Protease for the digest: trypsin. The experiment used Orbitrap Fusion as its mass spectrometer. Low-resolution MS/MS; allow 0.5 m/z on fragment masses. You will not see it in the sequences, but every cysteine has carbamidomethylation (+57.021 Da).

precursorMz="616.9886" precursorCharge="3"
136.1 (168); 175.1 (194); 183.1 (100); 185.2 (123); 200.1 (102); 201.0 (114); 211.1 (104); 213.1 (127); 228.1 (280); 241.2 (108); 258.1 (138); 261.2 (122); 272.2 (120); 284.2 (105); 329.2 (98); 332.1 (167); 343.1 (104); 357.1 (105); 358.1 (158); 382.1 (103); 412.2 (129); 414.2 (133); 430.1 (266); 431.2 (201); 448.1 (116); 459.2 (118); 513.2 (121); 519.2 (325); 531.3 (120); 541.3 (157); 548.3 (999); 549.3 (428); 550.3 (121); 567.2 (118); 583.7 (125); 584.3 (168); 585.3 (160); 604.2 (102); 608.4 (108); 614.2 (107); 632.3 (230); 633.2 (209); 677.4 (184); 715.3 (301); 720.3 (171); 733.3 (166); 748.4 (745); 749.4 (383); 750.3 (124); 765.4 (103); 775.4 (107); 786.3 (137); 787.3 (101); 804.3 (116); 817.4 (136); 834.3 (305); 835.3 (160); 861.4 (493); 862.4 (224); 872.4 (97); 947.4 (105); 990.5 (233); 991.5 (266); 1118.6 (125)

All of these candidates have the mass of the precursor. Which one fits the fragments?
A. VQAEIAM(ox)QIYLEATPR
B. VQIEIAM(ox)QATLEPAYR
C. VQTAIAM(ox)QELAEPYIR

Candidate C: VQTAIAM(ox)QELAEPYIR.

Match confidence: very strong
Assigned peaks:
175.1  y1 +R
548.3  y4 +PYI
677.4  y5 +E
748.4  y6 +A
861.4  y7 +L
990.5  y8 +E
1118.6  y9 +Q
228.1  b2 +VQ
329.2  b3 +T
513.2  b5 +AI
584.3  b6 +A
531.3  y4-NH3
211.1  b2-NH3
567.2  b6-NH3
200.1  a2
136.1  immonium Y
549.3  y4 iso1
749.4  y6 iso1
862.4  y7 iso1